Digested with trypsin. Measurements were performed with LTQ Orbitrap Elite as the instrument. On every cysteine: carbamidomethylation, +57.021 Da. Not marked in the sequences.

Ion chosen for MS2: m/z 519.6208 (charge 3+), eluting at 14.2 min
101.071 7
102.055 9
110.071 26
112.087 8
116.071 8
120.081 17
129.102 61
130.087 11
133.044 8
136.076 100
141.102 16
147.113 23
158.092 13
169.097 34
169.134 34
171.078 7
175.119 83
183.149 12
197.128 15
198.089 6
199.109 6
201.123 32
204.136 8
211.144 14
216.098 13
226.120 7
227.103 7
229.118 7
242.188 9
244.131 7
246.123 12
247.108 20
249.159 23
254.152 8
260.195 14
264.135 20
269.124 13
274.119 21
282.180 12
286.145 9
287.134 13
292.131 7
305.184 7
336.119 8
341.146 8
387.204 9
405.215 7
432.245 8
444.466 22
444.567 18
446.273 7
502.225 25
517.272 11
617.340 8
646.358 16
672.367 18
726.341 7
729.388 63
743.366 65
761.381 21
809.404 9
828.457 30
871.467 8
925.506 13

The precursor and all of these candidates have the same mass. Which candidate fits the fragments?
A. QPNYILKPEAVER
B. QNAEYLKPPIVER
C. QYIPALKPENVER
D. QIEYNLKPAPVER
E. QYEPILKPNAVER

C fits best.

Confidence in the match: very high, 99%
Fragment assignments: 101.071 = a1 | 102.055 = imm E | 112.087 = imm R-17 | 136.076 = imm Y | 158.092 = y1-17 | 175.119 = y1 | 264.135 = a2 | 274.119 = b2-18 | 282.180 = int IPA | 287.134 = y2-17 | 292.131 = b2 | 341.146 = int PEN | 387.204 = b3-18 | 405.215 = b3 | 517.272 = y4 | 726.341 = y6-17 | 743.366 = y6 | 871.467 = y7